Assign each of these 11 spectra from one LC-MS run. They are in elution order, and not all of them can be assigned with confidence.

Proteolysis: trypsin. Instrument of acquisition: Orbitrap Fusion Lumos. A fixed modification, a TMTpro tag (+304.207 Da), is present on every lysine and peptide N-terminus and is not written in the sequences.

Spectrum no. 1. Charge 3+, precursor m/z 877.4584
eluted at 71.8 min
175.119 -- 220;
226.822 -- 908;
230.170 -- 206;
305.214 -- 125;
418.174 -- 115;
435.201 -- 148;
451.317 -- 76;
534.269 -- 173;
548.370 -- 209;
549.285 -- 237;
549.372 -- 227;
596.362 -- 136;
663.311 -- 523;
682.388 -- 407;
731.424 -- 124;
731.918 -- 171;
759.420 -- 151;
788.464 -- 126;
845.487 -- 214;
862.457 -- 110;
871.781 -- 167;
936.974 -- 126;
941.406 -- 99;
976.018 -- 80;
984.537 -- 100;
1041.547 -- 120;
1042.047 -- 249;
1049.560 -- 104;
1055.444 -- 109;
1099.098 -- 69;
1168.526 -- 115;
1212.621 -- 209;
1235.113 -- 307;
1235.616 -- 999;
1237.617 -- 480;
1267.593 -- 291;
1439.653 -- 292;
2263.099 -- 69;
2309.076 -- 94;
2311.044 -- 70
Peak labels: 175.119 y1 +R, 435.201 y3 +ME, 534.269 y4 +V, 663.311 y5 +E, 941.406 y7 +YD, 1055.444 y8 +N, 1168.526 y9 +L, 1267.593 y10 +V, 1439.653 y12 +GD, 1041.547 y15++ +PIK, 549.285 b2 +S[Formyl]E, 759.420 b4 +PI, 596.362 b5++ +K, 682.388 b7++ +GD, 731.918 b8++ +V, 788.464 b9++ +L, 845.487 b10++ +N, 984.537 b12++ +YD, 418.174 y3-NH3, 976.018 b12-NH3++, 731.424 a4, 871.781 precursor-NH3+++, 305.214 tag ion, 1042.047 y15++ isotope
ID: S[Formyl]EPIKGDVLNYDEVMER (highly likely)

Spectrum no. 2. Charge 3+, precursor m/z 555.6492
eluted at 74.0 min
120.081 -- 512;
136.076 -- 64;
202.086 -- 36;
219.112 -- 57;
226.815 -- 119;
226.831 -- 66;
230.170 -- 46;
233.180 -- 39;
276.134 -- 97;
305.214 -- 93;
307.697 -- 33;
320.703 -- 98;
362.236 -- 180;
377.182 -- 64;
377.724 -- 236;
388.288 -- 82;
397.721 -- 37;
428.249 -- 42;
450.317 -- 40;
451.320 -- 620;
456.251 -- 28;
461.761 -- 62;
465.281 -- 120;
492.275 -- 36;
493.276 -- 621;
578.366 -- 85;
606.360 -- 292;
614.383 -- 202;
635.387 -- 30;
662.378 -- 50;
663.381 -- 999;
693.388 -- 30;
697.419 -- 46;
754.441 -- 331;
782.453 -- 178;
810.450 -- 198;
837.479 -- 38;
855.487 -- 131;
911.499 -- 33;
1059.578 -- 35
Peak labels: 451.320 y1 +K, 614.383 y2 +Y, 307.697 y2++, 697.419 y3 +T[Dehydrated], 754.441 y4 +G, 377.724 y4++, 855.487 y5 +T, 428.249 y5++, 1059.578 y7 +GF, 362.236 b1 +G, 493.276 b2 +M, 606.360 b3 +L, 663.381 b4 +G, 810.450 b5 +F, 911.499 b6 +T, 837.479 y5-H2O, 465.281 a2, 578.366 a3, 635.387 a4, 782.453 a5, 120.081 immonium F, 136.076 immonium Y, 305.214 tag ion
ID: GMLGFTGT[Dehydrated]YK (highly likely)

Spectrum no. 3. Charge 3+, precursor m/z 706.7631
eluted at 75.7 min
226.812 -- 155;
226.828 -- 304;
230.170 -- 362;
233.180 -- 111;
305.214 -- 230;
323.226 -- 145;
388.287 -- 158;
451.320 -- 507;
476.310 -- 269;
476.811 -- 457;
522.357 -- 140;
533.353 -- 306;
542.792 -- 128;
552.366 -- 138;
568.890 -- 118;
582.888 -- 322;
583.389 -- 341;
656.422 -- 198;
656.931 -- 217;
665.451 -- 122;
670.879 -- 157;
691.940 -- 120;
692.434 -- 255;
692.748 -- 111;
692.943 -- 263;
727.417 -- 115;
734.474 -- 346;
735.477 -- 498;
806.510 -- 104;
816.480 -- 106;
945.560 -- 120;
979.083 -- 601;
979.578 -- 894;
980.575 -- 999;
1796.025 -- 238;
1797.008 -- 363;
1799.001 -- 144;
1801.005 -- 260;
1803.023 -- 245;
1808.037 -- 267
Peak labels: 451.320 y1 +K, 552.366 y2 +T, 665.451 y3 +L, 670.879 b6++, 727.417 b7++ +I, 305.214 tag ion
ID: FKAEAYILTK with a sodium ion in place of a proton (+21.982 Da) (unlocalised) (about even)

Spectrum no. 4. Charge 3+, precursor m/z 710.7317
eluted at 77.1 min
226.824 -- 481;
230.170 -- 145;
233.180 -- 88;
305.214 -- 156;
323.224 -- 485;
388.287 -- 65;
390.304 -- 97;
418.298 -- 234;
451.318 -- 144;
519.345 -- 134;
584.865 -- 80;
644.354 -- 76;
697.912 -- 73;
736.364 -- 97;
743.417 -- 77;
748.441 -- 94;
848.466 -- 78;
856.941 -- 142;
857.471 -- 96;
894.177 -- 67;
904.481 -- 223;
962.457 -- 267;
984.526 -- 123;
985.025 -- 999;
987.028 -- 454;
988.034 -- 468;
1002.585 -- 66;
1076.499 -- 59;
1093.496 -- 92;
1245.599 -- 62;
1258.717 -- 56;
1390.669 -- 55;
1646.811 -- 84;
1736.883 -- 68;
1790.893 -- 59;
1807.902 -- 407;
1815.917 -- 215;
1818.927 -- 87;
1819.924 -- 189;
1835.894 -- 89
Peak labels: 644.354 y5, 1245.599 y11, 743.417 b8++, 857.471 b10++ +PM, 519.345 b4-NH3++, 848.466 b10-H2O++, 305.214 tag ion
ID: FKGLGEMNPMQLR via the M+1 peak (less likely)

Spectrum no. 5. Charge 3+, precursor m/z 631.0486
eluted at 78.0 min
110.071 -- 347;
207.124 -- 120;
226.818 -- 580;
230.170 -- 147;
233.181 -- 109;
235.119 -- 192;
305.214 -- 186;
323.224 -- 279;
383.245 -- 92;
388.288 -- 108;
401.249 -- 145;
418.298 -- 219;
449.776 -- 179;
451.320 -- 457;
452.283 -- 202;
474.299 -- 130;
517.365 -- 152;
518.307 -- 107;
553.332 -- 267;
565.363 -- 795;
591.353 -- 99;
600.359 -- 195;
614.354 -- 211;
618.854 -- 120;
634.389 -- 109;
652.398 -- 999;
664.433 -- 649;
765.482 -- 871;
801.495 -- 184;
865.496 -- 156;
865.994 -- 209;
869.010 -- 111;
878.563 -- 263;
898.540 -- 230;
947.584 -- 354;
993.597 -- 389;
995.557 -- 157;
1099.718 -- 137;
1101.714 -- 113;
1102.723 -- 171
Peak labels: 451.320 y1 +K, 565.363 y2 +N, 664.433 y3 +V, 801.495 y4 +H, 401.249 y4++, 898.540 y5 +P, 449.776 y5++, 452.283 b1 +F, 553.332 b2 +T, 652.398 b3 +V, 765.482 b4 +L, 878.563 b5 +I, 993.597 b6 +S[Formyl], 614.354 b8++ +PH, 995.557 y6-H2O, 634.389 b3-H2O, 207.124 int. PH-CO, 235.119 int. PH, 110.071 immonium H, 305.214 tag ion
ID: FTVLIS[Formyl]PHVNK (highly likely)

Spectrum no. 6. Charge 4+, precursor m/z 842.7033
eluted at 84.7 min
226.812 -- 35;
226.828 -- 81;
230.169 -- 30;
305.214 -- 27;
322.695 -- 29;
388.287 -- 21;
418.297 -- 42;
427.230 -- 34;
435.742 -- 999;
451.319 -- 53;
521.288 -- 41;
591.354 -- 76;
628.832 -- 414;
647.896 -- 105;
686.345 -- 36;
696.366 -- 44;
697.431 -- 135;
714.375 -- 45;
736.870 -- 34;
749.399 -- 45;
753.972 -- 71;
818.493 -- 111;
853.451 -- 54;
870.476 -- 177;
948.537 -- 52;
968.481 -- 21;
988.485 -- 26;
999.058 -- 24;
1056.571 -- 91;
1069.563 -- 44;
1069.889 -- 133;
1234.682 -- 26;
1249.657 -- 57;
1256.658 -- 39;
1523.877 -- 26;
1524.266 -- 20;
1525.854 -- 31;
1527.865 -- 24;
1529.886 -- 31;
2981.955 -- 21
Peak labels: 322.695 y5++, 870.476 y7 +PE, 435.742 y7++, 1256.658 y11, 628.832 y11++, 686.345 y12++ +N[Deamidated], 736.870 y13++ +T, 521.288 b2 +TD, 749.399 b4 +LD, 591.354 b5++ +K, 647.896 b6++ +L, 697.431 b7++ +V, 753.972 b8++ +I, 818.493 b9++ +E, 948.537 b11++ +ME, 999.058 b12++ +T, 1056.571 b13++ +N[Deamidated], 1249.657 b17++, 853.451 y7-NH3, 427.230 y7-NH3++, 968.481 y8-NH3, 696.366 int. PEEAIR, 305.214 tag ion
ID: TDLDKLVIEMETN[Deamidated]GTIDPEEAIRR (almost certain)

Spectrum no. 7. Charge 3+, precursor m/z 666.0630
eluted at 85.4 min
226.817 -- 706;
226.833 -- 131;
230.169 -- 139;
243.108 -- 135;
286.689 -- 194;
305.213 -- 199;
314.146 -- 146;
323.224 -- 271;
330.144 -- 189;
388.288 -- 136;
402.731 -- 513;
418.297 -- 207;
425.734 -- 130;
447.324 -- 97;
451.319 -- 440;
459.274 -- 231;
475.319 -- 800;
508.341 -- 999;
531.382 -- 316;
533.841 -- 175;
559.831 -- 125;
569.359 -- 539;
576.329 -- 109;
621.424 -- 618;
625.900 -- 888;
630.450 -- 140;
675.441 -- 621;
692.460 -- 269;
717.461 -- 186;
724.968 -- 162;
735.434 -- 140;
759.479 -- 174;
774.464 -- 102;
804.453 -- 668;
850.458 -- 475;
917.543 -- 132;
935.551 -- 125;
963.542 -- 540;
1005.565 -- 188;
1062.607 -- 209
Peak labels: 451.319 y1 +K, 508.341 y2 +G, 621.424 y3 +L, 692.460 y4 +A, 475.319 b2 +GL, 735.434 b4 +PY, 850.458 b5 +S[Formyl], 963.542 b6 +I, 1062.607 b7 +V, 675.441 y4-NH3, 917.543 y6-NH3, 459.274 y6-NH3++, 447.324 a2, 935.551 a6, 243.108 int. NQ, 314.146 int. NQA, 305.213 tag ion
ID: GLPYS[Formyl]IVNQALGK (highly likely)

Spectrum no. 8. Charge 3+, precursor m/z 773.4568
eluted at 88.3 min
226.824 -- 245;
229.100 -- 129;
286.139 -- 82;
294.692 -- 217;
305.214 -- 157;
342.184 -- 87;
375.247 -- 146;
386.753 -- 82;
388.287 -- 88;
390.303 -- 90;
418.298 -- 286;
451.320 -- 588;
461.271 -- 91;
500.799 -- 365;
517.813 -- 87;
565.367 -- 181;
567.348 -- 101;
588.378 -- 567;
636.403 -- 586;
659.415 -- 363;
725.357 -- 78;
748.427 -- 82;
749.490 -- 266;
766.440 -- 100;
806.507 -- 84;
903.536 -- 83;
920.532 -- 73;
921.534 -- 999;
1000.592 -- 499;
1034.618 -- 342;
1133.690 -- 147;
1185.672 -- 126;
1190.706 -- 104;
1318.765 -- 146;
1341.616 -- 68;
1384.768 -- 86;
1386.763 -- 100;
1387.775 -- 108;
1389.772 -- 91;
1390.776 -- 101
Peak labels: 451.320 y1 +K, 588.378 y2 +H, 294.692 y2++, 659.415 y3 +A, 386.753 y4++ +L, 903.536 y5 +M, 1000.592 y6 +P, 500.799 y6++, 1185.672 y8 +GQ, 418.298 b1 +I, 565.367 b2 +F, 636.403 b3 +A, 749.490 b4 +I, 806.507 b5 +G, 921.534 b6 +D, 1034.618 b7 +I, 1133.690 b8 +V, 1190.706 b9 +G, 1318.765 b10 +Q, 390.303 a1, 229.100 int. PM, 286.139 int. IGD, 342.184 int. PML, 305.214 tag ion
ID: IFAIGDIVGQPMLAHK (almost certain)

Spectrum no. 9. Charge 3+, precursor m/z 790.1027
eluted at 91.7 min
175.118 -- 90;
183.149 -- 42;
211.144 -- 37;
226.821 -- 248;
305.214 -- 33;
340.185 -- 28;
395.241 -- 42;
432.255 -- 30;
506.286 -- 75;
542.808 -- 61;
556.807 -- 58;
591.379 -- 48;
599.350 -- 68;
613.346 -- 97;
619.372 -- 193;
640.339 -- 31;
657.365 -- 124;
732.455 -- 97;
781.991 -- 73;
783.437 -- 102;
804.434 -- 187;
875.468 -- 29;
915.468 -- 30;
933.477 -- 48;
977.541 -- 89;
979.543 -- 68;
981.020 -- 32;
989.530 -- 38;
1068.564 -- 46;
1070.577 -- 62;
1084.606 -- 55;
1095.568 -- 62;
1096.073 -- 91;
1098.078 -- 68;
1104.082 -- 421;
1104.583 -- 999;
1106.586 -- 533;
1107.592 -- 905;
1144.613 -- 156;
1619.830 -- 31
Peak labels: 175.118 y1 +R, 432.255 y4 +GVT, 657.365 y6 +PQ, 804.434 y7 +F, 875.468 y16++, 506.286 b2 +SN, 619.372 b3 +L, 732.455 b4 +I, 977.541 b7 +GMG, 640.339 y6-NH3, 1619.830 y15-NH3, 591.379 a3, 305.214 tag ion
ID: SNLIGMGILPLEFPQGVTR and a sodium ion in place of a proton (+21.982 Da), position not fixed by the fragments (highly likely)

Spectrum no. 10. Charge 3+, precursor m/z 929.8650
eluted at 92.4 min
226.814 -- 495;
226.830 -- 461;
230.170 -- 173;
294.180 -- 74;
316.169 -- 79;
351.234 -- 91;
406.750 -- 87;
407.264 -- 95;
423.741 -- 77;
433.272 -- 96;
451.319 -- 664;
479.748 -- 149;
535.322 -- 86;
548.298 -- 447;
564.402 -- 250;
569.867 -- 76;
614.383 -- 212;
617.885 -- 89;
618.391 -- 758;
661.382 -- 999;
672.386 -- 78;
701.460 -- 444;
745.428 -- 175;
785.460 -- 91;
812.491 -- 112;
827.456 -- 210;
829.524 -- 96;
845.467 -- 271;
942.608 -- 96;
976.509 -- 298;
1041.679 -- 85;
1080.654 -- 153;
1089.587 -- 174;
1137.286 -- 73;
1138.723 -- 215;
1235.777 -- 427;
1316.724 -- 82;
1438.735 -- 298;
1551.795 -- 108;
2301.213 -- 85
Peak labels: 451.319 y1 +K, 564.402 y2 +L, 701.460 y3 +H, 351.234 y3++, 829.524 y4 +Q, 942.608 y5 +L, 1041.679 y6 +V, 1138.723 y7 +P, 569.867 y7++, 1235.777 y8 +P, 618.391 y8++, 433.272 b1 +Q, 548.298 b2 +D, 661.382 b3 +L, 845.467 b5 +PS, 976.509 b6 +M, 1089.587 b7 +L, 1551.795 b11, 812.491 y4-NH3, 406.750 y4-NH3++, 827.456 b5-H2O, 294.180 int. PPV, 407.264 int. LPPV, 535.322 int. PPVLQ, 672.386 int. PPVLQH
ID: QDLPSMLSFDLPPVLQHLK via the M+1 peak (almost certain)

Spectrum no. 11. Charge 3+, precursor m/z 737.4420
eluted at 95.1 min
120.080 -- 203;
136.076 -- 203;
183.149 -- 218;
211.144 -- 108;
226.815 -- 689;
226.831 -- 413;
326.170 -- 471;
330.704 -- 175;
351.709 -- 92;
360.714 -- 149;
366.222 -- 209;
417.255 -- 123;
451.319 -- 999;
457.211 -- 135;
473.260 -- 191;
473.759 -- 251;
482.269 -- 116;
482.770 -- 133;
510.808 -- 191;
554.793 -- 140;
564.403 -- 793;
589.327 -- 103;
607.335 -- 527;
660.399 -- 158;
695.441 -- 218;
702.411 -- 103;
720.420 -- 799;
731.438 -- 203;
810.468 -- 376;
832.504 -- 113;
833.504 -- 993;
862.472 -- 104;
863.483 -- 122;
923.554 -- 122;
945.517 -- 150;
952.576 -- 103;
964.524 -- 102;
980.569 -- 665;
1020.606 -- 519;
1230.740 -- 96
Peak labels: 451.319 y1 +K, 564.403 y2 +I, 695.441 y3 +M, 810.468 y4 +D, 923.554 y5 +L, 1020.606 y6 +P, 510.808 y6++, 1230.740 y8 +PL, 607.335 b3 +SNT, 720.420 b4 +I, 833.504 b5 +L, 980.569 b6 +F, 589.327 b3-H2O, 702.411 b4-H2O, 952.576 a6, 731.438 precursor-H2O+++, 183.149 int. PL-CO, 211.144 int. PL, 326.170 int. PLD, 457.211 int. PLDM, 120.080 immonium F
ID: SNTILFPLPLDMIK (almost certain)